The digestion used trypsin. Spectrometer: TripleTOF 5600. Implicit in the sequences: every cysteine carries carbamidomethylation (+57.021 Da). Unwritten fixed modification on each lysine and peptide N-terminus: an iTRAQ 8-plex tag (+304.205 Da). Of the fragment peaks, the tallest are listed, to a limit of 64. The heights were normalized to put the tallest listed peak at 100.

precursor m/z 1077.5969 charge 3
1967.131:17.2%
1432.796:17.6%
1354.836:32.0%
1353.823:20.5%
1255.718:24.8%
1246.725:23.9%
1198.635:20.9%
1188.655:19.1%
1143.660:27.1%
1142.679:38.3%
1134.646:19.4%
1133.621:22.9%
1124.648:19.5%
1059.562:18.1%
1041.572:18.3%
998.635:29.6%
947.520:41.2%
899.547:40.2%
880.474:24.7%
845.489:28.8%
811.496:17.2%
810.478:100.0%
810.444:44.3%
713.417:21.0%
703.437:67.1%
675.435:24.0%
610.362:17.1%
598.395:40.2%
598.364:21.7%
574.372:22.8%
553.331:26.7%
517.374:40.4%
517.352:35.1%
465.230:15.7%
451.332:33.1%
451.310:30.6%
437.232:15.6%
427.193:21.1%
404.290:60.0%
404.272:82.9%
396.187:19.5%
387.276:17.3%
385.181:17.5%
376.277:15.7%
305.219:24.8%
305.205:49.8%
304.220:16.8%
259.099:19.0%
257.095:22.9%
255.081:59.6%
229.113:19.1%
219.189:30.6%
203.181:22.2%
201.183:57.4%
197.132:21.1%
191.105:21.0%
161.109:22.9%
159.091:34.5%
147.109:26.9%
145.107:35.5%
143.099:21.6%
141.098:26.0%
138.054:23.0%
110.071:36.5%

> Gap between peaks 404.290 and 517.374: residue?
The interval measures 113.084 and matches leucine or isoleucine (L/I), residue mass 113.084.

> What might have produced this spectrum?
- VIGEPVVSGLVLDESWLWHPDFK, 99%

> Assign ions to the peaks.
- H immonium, 110.07
- W immonium, 159.09
- b1, 404.29
- internal LWH, 437.23
- y1, 451.31
- b2, 517.37
- y2, 598.40
- b4, 703.44
- y3, 713.42
- y4, 810.48
- b6, 899.55
- y5, 947.52
- b7, 998.64
- b9-H2O, 1124.65
- y6, 1133.62
- b9, 1142.68
- y7, 1246.73
- b11, 1354.84
- y8, 1432.80
- b16-H2O, 1967.13